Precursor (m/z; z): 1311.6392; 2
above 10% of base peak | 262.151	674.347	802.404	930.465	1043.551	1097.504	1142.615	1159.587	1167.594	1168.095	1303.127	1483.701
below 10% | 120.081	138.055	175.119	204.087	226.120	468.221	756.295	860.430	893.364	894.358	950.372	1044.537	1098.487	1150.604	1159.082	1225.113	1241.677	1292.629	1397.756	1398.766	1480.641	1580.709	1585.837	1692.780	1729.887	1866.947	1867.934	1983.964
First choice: [Acetyl]-MDPQNQHGSGSSLVVIQQPSLDSR [firm]
Calculated monoisotopic mass: 2621.2504 Da
Precursor error: +5.1 ppm
Share of listed intensity explained: 76%
Backbone bonds with an ion: 14 of 23
Observed mass: 2621.264 Da
Residues whose order the peaks leave open: P3-Q6, G10-L13, P19-D22
Interpreted peaks: y1 (175.119), int(PQ) (226.120), y2 (262.151), int(PQNQ) (468.221), y6 (674.347), b6 (756.295), y7 (802.404), b7 (893.364), y8 (930.465), b8 (950.372), y9 (1043.551), y10 (1142.615), y22-NH3^2+ (1159.082), y22^2+ (1167.594), y22^2+ 13C (1168.095), y23^2+ (1225.113), y11 (1241.677), precursor-NH3^2+ (1303.127), b14 (1480.641), y15 (1585.837), b16 (1692.780), y17 (1729.887), y18 (1866.947)

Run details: Organism of origin: Homo sapiens. Conditions of this sample: material: cell line; strain: A2780. For digestion, trypsin was used. Frag. method: HCD.